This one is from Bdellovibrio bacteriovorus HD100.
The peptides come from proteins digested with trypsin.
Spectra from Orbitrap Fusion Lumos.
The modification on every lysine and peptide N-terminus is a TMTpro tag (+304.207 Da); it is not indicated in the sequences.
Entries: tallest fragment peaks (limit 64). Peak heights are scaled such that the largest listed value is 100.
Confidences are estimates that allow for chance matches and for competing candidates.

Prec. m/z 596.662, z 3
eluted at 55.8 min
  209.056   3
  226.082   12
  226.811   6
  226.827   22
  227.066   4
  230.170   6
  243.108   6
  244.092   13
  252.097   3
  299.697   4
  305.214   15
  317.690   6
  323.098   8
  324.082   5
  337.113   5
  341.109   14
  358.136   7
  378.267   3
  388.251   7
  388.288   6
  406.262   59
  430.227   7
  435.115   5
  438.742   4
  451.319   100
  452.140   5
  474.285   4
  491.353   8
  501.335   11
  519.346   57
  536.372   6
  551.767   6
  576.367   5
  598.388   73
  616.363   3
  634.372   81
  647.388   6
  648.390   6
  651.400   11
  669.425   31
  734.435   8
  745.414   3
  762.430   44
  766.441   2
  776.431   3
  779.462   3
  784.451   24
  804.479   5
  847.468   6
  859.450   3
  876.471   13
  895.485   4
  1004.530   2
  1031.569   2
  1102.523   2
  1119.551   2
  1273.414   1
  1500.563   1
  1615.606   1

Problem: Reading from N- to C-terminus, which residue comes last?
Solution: That is lysine (K).

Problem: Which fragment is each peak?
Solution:
y1: 451.32
y2: 598.39
y2(2+): 299.70
y3: 669.43
y4: 784.45
b1: 406.26
b2: 519.35
b3: 634.37
b4: 762.43
b5: 876.47
b6: 1004.53
b7: 1119.55
y4-H2O: 766.44
y5-NH3: 895.49
b2-H2O: 501.34
b3-H2O: 616.36
b5-NH3: 859.45
b7-NH3: 1102.52
a1: 378.27
a2: 491.35
a4: 734.44
int(QN): 243.11
int(DQ): 244.09
int(DQN): 358.14
cleaved tag: 305.21

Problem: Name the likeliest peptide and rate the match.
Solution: TLDQNQDAFK
Confidence: very high
Next best: n/a

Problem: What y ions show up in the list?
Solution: y1, y2, y3 and y4.

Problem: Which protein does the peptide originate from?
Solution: TonB C-terminal domain-containing protein (Bd3504, Q6MHN6), residues 50 to 59.